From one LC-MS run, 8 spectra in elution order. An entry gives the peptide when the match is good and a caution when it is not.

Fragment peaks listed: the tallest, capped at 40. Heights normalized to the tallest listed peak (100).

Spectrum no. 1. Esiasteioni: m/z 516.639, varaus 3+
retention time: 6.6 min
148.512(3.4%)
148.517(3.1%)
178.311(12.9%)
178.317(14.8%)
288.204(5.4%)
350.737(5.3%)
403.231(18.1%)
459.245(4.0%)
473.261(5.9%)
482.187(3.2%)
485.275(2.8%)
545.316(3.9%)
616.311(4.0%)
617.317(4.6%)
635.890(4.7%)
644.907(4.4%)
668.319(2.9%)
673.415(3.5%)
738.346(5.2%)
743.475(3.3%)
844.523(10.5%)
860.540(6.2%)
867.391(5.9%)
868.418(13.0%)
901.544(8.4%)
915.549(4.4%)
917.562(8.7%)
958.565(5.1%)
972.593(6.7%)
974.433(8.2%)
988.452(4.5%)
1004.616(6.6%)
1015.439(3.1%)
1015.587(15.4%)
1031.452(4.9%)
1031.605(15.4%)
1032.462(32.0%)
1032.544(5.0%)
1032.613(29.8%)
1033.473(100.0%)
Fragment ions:
m/z 545.316: c4
m/z 635.890: c10(2+)
m/z 644.907: z10(2+)
m/z 673.415: c5
m/z 915.549: c7
m/z 1004.616: z8
Top candidate: ENRKKKNNIKLY
Confidence in the match: medium

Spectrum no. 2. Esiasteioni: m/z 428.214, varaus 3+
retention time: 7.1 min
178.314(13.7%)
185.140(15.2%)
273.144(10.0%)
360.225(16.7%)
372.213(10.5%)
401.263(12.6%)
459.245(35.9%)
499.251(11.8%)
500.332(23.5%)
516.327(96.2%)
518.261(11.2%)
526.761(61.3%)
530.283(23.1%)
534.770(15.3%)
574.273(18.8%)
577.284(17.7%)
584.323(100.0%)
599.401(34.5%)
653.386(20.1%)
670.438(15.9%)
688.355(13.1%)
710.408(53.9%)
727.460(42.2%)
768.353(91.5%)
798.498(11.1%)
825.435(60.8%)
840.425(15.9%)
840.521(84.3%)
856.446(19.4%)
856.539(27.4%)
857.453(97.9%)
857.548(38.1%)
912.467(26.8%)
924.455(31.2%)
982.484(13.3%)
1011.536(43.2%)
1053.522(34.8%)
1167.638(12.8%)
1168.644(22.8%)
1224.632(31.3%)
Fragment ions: none made
Top candidate: unassigned

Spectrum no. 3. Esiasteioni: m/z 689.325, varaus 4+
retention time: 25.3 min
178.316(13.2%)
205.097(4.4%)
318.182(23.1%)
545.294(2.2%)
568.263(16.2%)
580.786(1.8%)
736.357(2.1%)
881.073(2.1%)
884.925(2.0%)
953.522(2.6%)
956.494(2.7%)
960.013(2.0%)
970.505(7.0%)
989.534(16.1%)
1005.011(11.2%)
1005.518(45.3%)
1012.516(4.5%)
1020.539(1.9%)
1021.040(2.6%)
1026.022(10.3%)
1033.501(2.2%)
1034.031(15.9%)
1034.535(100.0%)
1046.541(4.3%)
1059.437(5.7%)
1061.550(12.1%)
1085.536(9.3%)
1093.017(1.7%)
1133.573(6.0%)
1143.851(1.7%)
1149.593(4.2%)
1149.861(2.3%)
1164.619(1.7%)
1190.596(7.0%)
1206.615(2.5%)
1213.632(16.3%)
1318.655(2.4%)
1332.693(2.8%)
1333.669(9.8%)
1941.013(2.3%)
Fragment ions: none made
Top candidate: no peptide assigned

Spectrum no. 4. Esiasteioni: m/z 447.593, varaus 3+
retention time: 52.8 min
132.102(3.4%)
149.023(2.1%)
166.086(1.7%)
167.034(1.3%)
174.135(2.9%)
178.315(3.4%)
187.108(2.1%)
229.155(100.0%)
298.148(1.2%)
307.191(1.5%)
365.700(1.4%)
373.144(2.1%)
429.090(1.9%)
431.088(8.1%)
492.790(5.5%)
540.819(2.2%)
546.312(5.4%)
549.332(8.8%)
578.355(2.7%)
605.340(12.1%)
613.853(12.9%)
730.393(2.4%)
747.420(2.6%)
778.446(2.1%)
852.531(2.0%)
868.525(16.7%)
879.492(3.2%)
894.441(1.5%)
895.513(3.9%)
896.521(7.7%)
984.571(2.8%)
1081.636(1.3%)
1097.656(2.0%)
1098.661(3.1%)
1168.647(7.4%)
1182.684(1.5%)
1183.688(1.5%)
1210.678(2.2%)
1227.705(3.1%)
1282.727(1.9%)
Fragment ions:
m/z 132.102: y1
m/z 174.135: c1
m/z 492.790: c8(2+)
m/z 540.819: b9(2+)
m/z 549.332: c9(2+)
m/z 605.340: b10(2+)
m/z 613.853: c10(2+)
m/z 984.571: c8
m/z 1097.656: c9
m/z 1168.647: z10
Top candidate: RRNVQALEIEL
Confidence in the match: medium

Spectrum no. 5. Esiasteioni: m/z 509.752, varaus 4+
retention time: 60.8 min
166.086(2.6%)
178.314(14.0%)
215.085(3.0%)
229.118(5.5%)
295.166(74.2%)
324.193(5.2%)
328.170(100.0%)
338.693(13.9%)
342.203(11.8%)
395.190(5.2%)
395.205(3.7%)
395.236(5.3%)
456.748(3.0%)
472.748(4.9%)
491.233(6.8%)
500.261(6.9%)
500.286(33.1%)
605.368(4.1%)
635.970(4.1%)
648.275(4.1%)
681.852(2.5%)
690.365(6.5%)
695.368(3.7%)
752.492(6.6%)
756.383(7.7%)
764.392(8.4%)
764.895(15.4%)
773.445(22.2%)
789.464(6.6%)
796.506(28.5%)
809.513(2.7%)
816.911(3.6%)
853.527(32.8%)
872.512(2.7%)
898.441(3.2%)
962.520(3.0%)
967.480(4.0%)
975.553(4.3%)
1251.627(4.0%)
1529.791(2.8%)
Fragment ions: none made
Top candidate: no reliable match

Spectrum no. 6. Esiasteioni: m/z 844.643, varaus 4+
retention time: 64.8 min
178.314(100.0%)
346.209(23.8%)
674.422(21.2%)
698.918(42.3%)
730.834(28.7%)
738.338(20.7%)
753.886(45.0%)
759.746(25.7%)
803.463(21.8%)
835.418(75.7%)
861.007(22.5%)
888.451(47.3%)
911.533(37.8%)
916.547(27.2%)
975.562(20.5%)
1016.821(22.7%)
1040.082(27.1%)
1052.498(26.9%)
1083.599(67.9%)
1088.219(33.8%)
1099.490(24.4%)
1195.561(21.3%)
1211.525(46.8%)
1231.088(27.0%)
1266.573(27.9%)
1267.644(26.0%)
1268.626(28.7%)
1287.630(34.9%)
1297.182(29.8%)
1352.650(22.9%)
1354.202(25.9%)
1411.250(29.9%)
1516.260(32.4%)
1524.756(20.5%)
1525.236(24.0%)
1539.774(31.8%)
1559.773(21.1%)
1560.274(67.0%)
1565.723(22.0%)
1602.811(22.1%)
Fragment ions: none made
Top candidate: not identified

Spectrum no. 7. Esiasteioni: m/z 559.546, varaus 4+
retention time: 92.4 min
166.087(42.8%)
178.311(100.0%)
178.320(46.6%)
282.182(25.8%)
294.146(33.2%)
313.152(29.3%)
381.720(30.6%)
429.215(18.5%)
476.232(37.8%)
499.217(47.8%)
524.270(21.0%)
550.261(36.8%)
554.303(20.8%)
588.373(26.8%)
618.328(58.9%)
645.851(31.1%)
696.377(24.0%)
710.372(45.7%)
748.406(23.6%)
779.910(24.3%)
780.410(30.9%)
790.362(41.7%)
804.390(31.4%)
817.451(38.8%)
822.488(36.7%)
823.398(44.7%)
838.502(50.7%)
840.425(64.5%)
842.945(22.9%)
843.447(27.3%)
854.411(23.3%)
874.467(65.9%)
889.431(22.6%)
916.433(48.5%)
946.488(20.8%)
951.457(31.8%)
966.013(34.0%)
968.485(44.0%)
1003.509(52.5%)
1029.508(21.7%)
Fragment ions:
m/z 166.087: y1
m/z 381.720: y6(2+)
m/z 524.270: b14(3+)
m/z 588.373: c5
m/z 645.851: c11(2+)
m/z 696.377: c18(3+)
m/z 710.372: c12(2+)
m/z 748.406: c6
m/z 817.451: z7
m/z 842.945: c15(2+)
m/z 843.447: c15(2+) iso1
m/z 889.431: z15(2+)
m/z 946.488: z8
m/z 966.013: c17(2+)
Top candidate: SLKIEC[Carbamidomethyl]GPKYPEAPPFVRF
Confidence in the match: high

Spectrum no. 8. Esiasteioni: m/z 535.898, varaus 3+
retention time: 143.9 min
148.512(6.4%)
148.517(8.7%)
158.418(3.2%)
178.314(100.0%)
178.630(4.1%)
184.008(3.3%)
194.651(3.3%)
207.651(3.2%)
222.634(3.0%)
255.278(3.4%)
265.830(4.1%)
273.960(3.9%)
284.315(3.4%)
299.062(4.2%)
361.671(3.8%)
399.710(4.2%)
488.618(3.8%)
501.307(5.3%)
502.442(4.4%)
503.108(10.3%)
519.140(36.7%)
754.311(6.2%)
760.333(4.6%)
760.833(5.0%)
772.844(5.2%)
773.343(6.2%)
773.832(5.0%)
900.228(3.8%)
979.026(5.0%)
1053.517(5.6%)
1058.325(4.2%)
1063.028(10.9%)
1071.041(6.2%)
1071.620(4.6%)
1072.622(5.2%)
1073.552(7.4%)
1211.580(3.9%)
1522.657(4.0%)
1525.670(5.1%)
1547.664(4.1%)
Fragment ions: none made
Top candidate: no confident match

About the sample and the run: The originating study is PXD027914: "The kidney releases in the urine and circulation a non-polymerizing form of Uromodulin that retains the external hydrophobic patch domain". Material from Homo sapiens was analysed. The sample: method: Orbitrap Fusion Lumos, chymotrypsin digest, EThcD. Proteolysis was carried out with chymotrypsin. Dissociation method: EThcD.